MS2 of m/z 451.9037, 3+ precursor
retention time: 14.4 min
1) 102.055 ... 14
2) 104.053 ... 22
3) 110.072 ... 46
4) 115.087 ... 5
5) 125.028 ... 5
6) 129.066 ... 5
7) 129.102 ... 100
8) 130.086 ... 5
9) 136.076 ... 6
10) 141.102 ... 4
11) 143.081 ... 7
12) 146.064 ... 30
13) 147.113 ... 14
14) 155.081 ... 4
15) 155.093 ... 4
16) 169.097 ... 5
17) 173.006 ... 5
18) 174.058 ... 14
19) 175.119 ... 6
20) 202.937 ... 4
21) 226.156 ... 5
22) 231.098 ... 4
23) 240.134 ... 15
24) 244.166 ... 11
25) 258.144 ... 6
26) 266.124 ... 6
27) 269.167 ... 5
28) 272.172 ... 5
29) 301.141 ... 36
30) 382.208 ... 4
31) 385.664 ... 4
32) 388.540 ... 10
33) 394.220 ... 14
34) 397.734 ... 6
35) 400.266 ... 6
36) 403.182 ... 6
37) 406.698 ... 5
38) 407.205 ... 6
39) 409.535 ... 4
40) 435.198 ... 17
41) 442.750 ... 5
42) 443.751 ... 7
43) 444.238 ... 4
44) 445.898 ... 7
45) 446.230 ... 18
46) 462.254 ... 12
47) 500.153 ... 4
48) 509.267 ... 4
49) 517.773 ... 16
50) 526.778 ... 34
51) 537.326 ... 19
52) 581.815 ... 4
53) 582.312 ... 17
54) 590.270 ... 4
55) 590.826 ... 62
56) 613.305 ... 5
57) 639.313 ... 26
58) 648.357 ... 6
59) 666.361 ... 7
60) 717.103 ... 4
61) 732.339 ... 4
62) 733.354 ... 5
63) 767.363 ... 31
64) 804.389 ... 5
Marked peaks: y1 +K = 147.113; y2 +P = 244.166; y3 +R = 400.266; y4 +H = 537.326; y4++ = 269.167; y5 +E = 666.361; y6++ +K = 397.734; y7++ +E = 462.254; y8++ +E = 526.778; y9++ +K = 590.826; y9+++ = 394.220; b1 +[Acetyl]-M = 174.058; y1-H2O = 129.102; y1-NH3 = 130.086; y2-H2O = 226.156; y5-H2O = 648.357; y8-H2O++ = 517.773; y9-H2O++ = 581.815; y9-NH3++ = 582.312; a1 = 146.064; precursor-H2O+++ = 445.898; precursor-NH3+++ = 446.230; KE-H2O internal = 240.134; KE internal = 258.144; immonium E = 102.055; immonium M = 104.053; immonium H = 110.072
Best match: [Acetyl]-MKEEKEHRPK
Match confidence: confident, 99%
PTMs: acetylation on the N-terminus; Molecular formula: C57H96N18O18S; Calculated mass: 1352.6871 Da; Mass error: +1.6 ppm; Matched intensity: 65%; Backbone bonds with an ion: 9 of 9; From protein: Regulator of nonsense transcripts 3B (UPF3B, Q9BZI7); Protein positions: 1-10; Observed mass: 1352.689 Da; Order taken from the database: none

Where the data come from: The sample is from Homo sapiens. Sample conditions: strain: HEK293T; medium: DMEM with 10% fetal calf serum and 2 mM glutamine; method: Q Exactive, HCD, label-free. The peptides result from digestion with trypsin. Fragmentation was carried out by HCD.